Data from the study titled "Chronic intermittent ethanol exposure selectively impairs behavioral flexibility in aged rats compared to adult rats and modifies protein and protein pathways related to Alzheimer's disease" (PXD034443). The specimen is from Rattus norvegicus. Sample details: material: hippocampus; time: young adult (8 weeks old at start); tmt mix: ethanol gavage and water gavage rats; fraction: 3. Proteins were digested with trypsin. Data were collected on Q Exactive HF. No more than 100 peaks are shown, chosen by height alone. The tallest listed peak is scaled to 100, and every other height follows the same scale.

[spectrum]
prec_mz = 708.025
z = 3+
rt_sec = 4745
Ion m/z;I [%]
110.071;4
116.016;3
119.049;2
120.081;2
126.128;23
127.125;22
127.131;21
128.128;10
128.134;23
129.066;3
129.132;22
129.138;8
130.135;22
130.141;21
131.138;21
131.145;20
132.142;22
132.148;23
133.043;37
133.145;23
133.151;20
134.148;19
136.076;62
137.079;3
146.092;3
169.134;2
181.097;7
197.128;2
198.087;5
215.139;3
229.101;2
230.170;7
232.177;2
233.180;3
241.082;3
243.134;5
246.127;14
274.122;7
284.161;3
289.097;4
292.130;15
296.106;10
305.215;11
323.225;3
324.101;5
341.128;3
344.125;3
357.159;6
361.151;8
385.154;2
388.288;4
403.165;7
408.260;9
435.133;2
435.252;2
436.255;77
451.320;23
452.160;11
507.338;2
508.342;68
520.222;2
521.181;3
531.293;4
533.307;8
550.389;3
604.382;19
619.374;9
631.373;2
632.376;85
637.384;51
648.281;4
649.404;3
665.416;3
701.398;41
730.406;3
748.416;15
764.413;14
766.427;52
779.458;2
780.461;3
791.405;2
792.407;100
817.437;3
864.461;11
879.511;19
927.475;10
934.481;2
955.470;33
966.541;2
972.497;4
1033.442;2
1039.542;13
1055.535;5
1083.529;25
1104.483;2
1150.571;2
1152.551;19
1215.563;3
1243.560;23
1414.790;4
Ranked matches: {"[TMTpro]-MPVC[Carbamidomethyl]YQC[Carbamidomethyl]LEEGK[TMTpro]": "very high"}
PTMs: a TMTpro tag on the N-terminus, carbamidomethylation on C4, carbamidomethylation on C7 and a TMTpro tag on K12
Explained intensity: 86%
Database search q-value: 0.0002
Protein: E3 ubiquitin-protein ligase TRIM9 (Trim9, Q91ZY8)
Species: Rattus norvegicus
Observed mass: 2121.053 Da
Peaks accounted for: b4 at 792.407, b3 at 632.376, b1 at 436.255, y2 at 508.342, Imm-Y at 136.076, y4 at 766.427, y3 at 637.384, Imm-C(cam) at 133.043, b5 at 955.470, b6 at 1083.529, reporter ion at 132.148, b7 at 1243.560, reporter ion at 128.134, reporter ion at 133.145, y1 at 451.320, reporter ion at 126.128, reporter ion at 129.132, reporter ion at 130.135, reporter ion at 132.142, reporter ion at 127.125, reporter ion at 131.138, reporter ion at 130.141, reporter ion at 127.131, reporter ion at 133.151, reporter ion at 131.145, reporter ion at 134.148, y5 at 879.511, a3 at 604.382, y4-H2O at 748.416, int YQ at 292.130, int C[Carbamidomethyl]L-CO at 246.127, a4 at 764.413, y6 at 1039.542, int C[Carbamidomethyl]YQ at 452.160, whole tag at 305.215, int C[Carbamidomethyl]Y-CO at 296.106, reporter ion at 128.128, a5 at 927.475, y3-H2O at 619.374, a1 at 408.260, reporter ion at 129.138, b2 at 533.307, int C[Carbamidomethyl]LE at 403.165, int C[Carbamidomethyl]L at 274.122, int PVC[Carbamidomethyl] at 357.159, int C[Carbamidomethyl]Y at 324.101, int LE at 243.134, a6 at 1055.535, int QC[Carbamidomethyl] at 289.097, int PVC[Carbamidomethyl]YQ at 648.281, Imm-Y+i at 137.079, a7 at 1215.563, int LE-CO at 215.139, int PV-CO at 169.134, int C[Carbamidomethyl]LE-H2O at 385.154, y7-NH3 at 1150.571, int PVC[Carbamidomethyl]Y at 520.222, int PV at 197.128